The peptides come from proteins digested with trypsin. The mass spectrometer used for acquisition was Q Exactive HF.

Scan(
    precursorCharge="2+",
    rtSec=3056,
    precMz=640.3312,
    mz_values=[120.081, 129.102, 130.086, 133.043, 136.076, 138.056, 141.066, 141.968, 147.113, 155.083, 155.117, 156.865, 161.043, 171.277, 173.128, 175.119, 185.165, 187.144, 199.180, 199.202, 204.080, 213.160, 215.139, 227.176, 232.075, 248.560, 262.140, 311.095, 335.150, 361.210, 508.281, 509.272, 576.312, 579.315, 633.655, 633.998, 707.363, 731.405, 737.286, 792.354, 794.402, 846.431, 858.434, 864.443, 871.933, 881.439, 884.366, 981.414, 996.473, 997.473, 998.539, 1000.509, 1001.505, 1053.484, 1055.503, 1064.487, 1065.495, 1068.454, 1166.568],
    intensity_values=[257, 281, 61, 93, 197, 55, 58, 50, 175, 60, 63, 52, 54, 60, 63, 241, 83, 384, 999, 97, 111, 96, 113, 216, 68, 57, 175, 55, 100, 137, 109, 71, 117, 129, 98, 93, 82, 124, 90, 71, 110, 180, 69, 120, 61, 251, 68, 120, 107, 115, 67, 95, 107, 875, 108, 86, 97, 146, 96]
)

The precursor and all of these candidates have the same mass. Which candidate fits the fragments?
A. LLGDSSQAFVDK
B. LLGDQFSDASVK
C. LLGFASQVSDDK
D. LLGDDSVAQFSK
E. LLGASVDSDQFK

Candidate A.

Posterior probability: 0.99
Annotated peaks:
  147.113 y1
  262.140 y2
  361.210 y3
  508.281 y4
  579.315 y5
  707.363 y6
  794.402 y7
  881.439 y8
  996.473 y9
  1053.484 y10
  1166.568 y11
  227.176 b2
  129.102 y1-H2O
  130.086 y1-NH3
  1000.509 b10-H2O
  1001.505 b10-NH3
  199.180 a2
  120.081 immonium F
  997.473 y9 M+1